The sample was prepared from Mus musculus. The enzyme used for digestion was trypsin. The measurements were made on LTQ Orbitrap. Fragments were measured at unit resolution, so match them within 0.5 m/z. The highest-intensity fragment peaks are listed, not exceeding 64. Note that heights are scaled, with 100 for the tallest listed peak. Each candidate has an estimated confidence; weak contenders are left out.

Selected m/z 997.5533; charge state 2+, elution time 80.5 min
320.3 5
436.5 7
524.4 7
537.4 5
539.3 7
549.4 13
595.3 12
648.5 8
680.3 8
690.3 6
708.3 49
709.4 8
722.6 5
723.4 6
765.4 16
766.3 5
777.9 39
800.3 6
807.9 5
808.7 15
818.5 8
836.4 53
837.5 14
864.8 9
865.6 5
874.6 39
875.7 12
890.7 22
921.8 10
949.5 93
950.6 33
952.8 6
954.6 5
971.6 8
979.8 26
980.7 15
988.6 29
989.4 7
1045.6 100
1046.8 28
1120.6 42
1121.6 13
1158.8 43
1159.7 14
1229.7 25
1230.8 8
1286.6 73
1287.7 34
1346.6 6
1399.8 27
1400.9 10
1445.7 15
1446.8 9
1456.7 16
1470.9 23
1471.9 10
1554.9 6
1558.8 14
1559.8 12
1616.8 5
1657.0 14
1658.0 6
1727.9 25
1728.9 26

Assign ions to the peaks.
- 320.3: b3-H2O+
- 524.4: b5+
- 549.4: y5+
- 595.3: b6+
- 648.5: y6+
- 680.3: a7+
- 690.3: b7-H2O+
- 708.3: b7+
- 709.4: b7+ 13C
- 723.4: b15++
- 765.4: b8+
- 766.3: b8+ 13C
- 818.5: b9-H2O+
- 836.4: b9+
- 837.5: b9+ 13C
- 874.6: y8+
- 875.7: y8+ 13C
- 921.8: b19++
- 949.5: b10+
- 950.6: b10+ 13C
- 971.6: y9-NH3+
- 988.6: y9+
- 1045.6: y10+
- 1046.8: y10+ 13C
- 1120.6: b12+
- 1121.6: b12+ 13C
- 1158.8: y11+
- 1159.7: y11+ 13C
- 1229.7: y12+
- 1230.8: y12+ 13C
- 1286.6: y13+
- 1287.7: y13+ 13C
- 1346.6: b14+
- 1399.8: y14+
- 1400.9: y14+ 13C
- 1445.7: b15+
- 1446.8: b15+ 13C
- 1470.9: y15+
- 1471.9: y15+ 13C
- 1558.8: b16+
- 1559.8: b16+ 13C
- 1657.0: y17+
- 1658.0: y17+ 13C
- 1727.9: y18+
- 1728.9: b18+

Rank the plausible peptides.
HEAGEALGAIGNPEVLGLLK[+6.0201]
Confidence: very high, 99%

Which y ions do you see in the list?
y5, y6, y8, y9, y10, y11, y12, y13, y14, y15, y17 and y18.

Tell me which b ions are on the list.
b5, b6, b7, b8, b9, b10, b12, b14, b15, b16, b18 and b19.

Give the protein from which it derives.
Deoxyhypusine hydroxylase (Dohh, Q99LN9), residues 89 to 108.